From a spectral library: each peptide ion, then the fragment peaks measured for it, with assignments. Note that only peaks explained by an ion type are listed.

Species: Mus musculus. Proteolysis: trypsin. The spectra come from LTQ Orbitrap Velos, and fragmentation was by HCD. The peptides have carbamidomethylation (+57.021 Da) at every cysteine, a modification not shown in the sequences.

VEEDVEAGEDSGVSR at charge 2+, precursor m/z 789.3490
175.119(43) "y1"|187.107(22) "int VS"|
201.123(83) "a2"|215.101(26) "int DV"|
229.118(93) "b2"|245.074(26) "int ED"|
374.120(17) "int EED"|473.184(33) "b4"|
505.270(100) "y5"|620.299(22) "y6"|
749.350(20) "y7"|806.358(60) "y8"|
877.402(80) "y9"|1006.452(67) "y10"|
1105.518(29) "y11"
Assignment confidence: very high

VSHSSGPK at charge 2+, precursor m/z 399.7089
70.066(17) "imm(P)"|72.081(16) "imm(V)"|
84.081(98) "imm(K-NH3)"|101.107(7) "imm(K)"|
110.071(15) "imm(H)"|129.102(100) "y1-H2O"|
130.086(5) "y1-NH3"|147.113(9) "y1"|
159.113(4) "a2"|169.097(9) "b2-H2O"|
226.157(12) "y2-H2O"|244.167(29) "y2"|
301.188(7) "y3"|306.659(6) "y6++"|
350.174(6) "y7++"|475.252(7) "y5"|
612.311(3) "y6"
Assignment confidence: very high

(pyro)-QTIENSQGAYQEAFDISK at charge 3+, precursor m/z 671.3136
147.113(41) "y1"|173.129(20) "int IS-CO"|
195.076(26) "b2-H2O"|198.088(19) "int SQ-H2O"|
201.086(18) "int EA"|201.125(28) "int IS"|
213.088(23) "b2"|216.097(30) "int SQ"|
234.145(100) "y2"|243.134(22) "int IE"|
263.103(26) "int FD"|273.120(25) "int SQG"|
298.178(20) "a3"|308.159(56) "b3-H2O"|
326.172(26) "b3"|334.139(64) "int AFD"|
347.228(44) "y3"|455.212(23) "b4"|
462.256(46) "y4"|542.250(18) "y9-NH3++"|
591.304(21) "y5-H2O"|609.321(57) "y5"|
638.277(22) "b6-H2O"|680.357(62) "y6"|
809.390(49) "y7"|824.328(26) "b8-NH3"|
841.367(38) "b8"|920.420(40) "y8-NH3"|
937.455(25) "y8"
Assignment confidence: very high